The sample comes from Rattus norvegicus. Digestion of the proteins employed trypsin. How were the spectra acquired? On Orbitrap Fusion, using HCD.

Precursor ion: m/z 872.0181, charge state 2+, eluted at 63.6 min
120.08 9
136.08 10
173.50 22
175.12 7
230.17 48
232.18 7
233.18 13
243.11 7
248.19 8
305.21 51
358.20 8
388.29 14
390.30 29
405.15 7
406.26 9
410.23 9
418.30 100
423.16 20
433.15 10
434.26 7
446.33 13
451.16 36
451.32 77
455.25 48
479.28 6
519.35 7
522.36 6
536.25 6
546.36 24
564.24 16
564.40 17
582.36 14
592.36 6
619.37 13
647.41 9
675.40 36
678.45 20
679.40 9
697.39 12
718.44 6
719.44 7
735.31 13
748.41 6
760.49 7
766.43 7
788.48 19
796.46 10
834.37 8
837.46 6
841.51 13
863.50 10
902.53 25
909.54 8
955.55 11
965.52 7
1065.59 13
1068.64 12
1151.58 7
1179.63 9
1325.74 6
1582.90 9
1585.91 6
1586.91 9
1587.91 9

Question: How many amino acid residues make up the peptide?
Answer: Its length is 9 residues.

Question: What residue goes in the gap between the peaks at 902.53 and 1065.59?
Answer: The match is tyrosine (Y): gap 163.06, residue mass 163.06.

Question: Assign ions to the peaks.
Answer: y1 451.32 | y2 564.40 | y3 678.45 | y4 841.51 | y5 955.55 | y6 1068.64 | y8 1325.74 | b1 418.30 | b2 546.36 | b3 675.40 | b4 788.48 | b5 902.53 | b6 1065.59 | b7 1179.63 | a1 390.30 | a3 647.41 | a4 760.49 | prec-NH3++ 863.50 | imm. Y 136.08 | tag ion 305.21

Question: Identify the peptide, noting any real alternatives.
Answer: [+304.2071]-LQELNYNLK[+304.2071]
Confidence: almost certain

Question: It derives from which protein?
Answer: Signal transducer and activator of transcription 1 (Stat1, A0A0G2JX93), residues 764 to 772; it is shared, with other genes numbering 1.

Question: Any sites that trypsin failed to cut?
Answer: No, none.

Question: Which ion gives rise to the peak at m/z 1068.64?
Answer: m/z 1068.64, ion y6, the last 6 residues (LNYNLK), charge 1+.

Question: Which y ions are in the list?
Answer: y1, y2, y3, y4, y5, y6 and y8.